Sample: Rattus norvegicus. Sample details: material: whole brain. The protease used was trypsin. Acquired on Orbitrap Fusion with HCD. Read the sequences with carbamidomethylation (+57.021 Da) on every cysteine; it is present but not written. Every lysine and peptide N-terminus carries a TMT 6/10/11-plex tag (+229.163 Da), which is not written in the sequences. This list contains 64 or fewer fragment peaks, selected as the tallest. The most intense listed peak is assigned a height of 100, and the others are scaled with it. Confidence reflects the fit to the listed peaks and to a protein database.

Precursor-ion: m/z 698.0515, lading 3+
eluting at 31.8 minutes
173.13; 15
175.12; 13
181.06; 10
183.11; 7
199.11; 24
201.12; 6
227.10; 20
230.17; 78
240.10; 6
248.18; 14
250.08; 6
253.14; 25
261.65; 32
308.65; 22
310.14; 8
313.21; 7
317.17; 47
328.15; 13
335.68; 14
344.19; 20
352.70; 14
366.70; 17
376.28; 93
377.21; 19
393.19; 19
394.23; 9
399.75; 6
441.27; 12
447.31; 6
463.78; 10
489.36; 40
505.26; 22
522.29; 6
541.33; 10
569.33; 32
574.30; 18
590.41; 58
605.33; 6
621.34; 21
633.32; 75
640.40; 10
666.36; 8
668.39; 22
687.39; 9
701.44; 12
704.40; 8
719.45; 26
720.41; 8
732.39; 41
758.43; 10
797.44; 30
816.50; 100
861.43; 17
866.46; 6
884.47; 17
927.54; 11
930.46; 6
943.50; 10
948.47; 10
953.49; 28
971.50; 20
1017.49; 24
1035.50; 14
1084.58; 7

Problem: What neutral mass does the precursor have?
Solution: Neutral mass = 3 × (m/z − 1.00728) = 2091.133 Da.

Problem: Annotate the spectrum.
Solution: 376.28: y1 +K, 489.36: y2 +L, 590.41: y3 +T, 719.45: y4 +E, 816.50: y5 +P, 377.21: b1 +M[+15.9949], 505.26: b2 +Q, 633.32: b3 +Q, 732.39: b4 +V, 861.43: b5 +E, 948.47: b6 +S, 1035.50: b7 +S, 701.44: y4-H2O, 399.75: y5-H2O^2, 927.54: y6-NH3, 463.78: y6-H2O^2, 441.27: b2-CH4SO, 569.33: b3-CH4SO, 668.39: b4-CH4SO, 797.44: b5-CH4SO, 884.47: b6-CH4SO, 930.46: b6-H2O, 971.50: b7-CH4SO, 1017.49: b7-H2O, 1084.58: b8-CH4SO, 605.33: a3, 704.40: a4, 173.13: internal SL-CO, 183.11: internal SL-H2O, 199.11: internal PE-CO, 201.12: internal SL, 227.10: internal PE, 310.14: internal PET-H2O, 328.15: internal PET, 230.17: whole tag

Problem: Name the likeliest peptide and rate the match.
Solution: M[+15.9949]QQVESSLQPETLK - almost certain, 99%

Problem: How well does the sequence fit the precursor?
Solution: Taking 698.0502 as the calculated m/z, the error equals +1.9 ppm.